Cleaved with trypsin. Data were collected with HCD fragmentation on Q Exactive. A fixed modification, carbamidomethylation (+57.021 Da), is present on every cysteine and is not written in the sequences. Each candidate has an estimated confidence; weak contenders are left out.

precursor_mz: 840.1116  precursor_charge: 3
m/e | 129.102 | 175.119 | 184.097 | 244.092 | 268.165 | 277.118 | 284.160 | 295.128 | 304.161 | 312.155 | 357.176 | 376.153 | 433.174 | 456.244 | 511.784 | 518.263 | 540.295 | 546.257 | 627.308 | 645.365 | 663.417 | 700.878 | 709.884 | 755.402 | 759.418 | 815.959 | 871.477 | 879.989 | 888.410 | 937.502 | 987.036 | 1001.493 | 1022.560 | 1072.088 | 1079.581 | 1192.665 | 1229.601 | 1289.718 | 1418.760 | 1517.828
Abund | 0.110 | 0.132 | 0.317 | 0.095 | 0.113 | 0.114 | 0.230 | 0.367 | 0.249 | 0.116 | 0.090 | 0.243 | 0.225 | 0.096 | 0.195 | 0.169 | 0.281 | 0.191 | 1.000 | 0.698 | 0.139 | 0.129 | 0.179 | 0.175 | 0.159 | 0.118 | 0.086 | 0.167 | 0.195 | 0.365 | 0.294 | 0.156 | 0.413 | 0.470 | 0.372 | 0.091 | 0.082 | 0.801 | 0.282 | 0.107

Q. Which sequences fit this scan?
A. K(succ)M(ox)GLVDQLVEPLGPGLKPPEER
Conf.: 0.90

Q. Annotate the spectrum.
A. 175.119 -> y1, 244.092 -> internal DQ, 268.165 -> internal PLG, 304.161 -> y2, 312.155 -> b2-64, 357.176 -> internal DQL, 376.153 -> b2, 433.174 -> b3, 456.244 -> internal LVDQ, 511.784 -> y9(2+), 518.263 -> a4, 540.295 -> y10(2+), 546.257 -> b4, 627.308 -> y5, 645.365 -> y12(2+), 700.878 -> y13-18(2+), 709.884 -> y13(2+), 755.402 -> y6, 759.418 -> y14(2+), 815.959 -> y15(2+), 871.477 -> y16-17(2+), 879.989 -> y16(2+), 888.410 -> b7, 937.502 -> y17(2+), 987.036 -> y18(2+), 1001.493 -> b8, 1022.560 -> y9, 1072.088 -> y20(2+), 1079.581 -> y10, 1192.665 -> y11, 1229.601 -> b10, 1289.718 -> y12, 1418.760 -> y13, 1517.828 -> y14

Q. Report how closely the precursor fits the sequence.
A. The calculated m/z comes out at 840.1122, for an error of -0.8 ppm.

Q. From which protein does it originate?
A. Trifunctional enzyme subunit alpha, mitochondrial (HADHA, P40939), residues 214 to 235.

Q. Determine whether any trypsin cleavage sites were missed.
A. Zero.

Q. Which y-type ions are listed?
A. y1, y2, y5, y6, y9, y10, y11, y12, y13, y14, y15, y16, y17, y18 and y20.